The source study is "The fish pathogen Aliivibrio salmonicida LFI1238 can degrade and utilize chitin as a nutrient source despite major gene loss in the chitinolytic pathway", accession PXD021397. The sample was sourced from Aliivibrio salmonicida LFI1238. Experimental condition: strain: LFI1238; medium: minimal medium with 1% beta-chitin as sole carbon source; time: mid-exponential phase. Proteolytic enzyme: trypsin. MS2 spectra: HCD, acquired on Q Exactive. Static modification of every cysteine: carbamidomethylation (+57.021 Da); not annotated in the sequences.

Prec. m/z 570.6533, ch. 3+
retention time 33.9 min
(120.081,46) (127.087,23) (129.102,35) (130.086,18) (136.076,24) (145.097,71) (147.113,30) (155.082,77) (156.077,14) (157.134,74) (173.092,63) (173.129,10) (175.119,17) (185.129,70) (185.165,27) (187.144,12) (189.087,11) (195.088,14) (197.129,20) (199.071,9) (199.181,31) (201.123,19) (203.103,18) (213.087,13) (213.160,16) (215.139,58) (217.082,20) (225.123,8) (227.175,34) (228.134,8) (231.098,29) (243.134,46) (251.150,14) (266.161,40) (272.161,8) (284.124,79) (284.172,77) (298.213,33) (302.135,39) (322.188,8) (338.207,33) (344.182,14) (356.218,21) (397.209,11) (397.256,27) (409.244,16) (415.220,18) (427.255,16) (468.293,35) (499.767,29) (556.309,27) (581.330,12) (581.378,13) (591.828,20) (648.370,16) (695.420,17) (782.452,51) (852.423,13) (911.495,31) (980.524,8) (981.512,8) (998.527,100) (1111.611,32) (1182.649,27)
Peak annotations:
  129.102 y1-18
  130.086 y1-17
  145.097 a2
  147.113 y1
  155.082 b2-18
  157.134 int LA-28
  173.092 b2
  173.129 int LS-28
  185.129 int LA
  189.087 int SE-28
  199.071 int SE-18
  199.181 int IL-28
  201.123 int LS
  203.103 int TE-28
  213.087 int TE-18
  215.139 int EI-28
  217.082 int SE
  225.123 int EI-18
  227.175 int IL
  228.134 int NL
  231.098 int TE
  243.134 int EI
  251.150 int IH
  266.161 y2-18
  272.161 int ALS
  284.124 b3-18
  284.172 y2
  298.213 int ILA
  302.135 b3
  322.188 int AIH
  338.207 int EIL-18
  344.182 int TEI
  356.218 int EIL
  397.209 b4-18
  397.256 y3
  415.220 b4
  427.255 int EILA
  468.293 y4
  499.767 y9^2
  556.309 y10^2
  581.330 b6-18
  581.378 y5
  591.828 y11^2
  648.370 y12^2
  695.420 y6
  782.452 y7
  911.495 y8
  980.524 y9-18
  998.527 y9
  1111.611 y10
  1182.649 y11
Candidates: {"ATEILALSESNLAIHK": 0.99}
Elemental formula: C75H128N20O25; Theoretical neutral mass: 1708.9359 Da; Error: +1.2 ppm; Explained intensity: 87%; Bonds covered: 14 of 15